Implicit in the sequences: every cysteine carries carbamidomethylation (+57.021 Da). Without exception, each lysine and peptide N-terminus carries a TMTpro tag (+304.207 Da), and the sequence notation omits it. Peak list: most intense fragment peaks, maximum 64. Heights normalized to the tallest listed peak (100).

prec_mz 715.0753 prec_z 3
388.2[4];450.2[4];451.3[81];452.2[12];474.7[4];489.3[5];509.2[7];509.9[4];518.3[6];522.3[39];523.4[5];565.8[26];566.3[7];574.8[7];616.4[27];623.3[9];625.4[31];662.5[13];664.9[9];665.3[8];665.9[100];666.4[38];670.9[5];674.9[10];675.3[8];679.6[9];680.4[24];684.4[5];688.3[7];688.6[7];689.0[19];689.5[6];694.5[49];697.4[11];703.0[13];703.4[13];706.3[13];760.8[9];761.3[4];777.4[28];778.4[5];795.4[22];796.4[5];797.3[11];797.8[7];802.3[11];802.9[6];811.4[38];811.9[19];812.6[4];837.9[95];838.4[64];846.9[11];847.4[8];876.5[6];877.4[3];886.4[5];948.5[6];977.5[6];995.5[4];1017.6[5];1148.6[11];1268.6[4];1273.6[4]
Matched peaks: y1 = 451.3 | y1 13C = 452.2 | b7 2+ = 518.3 | y2 = 522.3 | y2 13C = 523.4 | b8-H2O 2+ = 565.8 | b8 2+ = 574.8 | b9-H2O 2+ = 616.4 | y3 = 623.3 | b9 2+ = 625.4 | b10-H2O 2+ = 665.9 | b10 2+ = 674.9 | y4 = 680.4 | b4-H2O = 688.3 | b4 = 706.3 | b12 2+ = 760.8 | y5-H2O = 777.4 | y5 = 795.4 | y5 13C = 796.4 | b13-H2O 2+ or b5-NH3 = 802.3 | b13 2+ = 811.4 | b14-H2O 2+ = 837.9 | b14 2+ = 846.9 | y6-H2O = 876.5 | y6-H2O 13C = 877.4 | b6 = 948.5 | y7-H2O = 977.5 | y7 = 995.5 | b7-H2O = 1017.6 | b8 = 1148.6
Leading candidate: TAQTLESITVDGTAK
Assignment confidence: 99%
Elemental formula: C80[13C]14H161N19[15N]4O32
Theoretical neutral mass: 2142.2029 Da
Mass error: +0.5 ppm
Share of listed intensity explained: 63%
Cleavages seen: 10 of 14
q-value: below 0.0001
Protein: Putative lipoprotein (KY5_3735, A0A291QBB2)
Location: 79-93
Organism: Streptomyces formicae
Precursor neutral mass: 2142.204 Da
Residues the ladder does not order: T1-T4, L5-E6

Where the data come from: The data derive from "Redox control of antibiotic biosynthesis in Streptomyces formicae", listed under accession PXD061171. This sample is of Streptomyces formicae origin. The sample: material: whole-cell biomass; medium: SFM agar; time: 5 days growth. Cleaved with trypsin. Precursors were fragmented using CID; instrument: Orbitrap Eclipse. Fragment masses are of low resolution, good to about 0.5 m/z.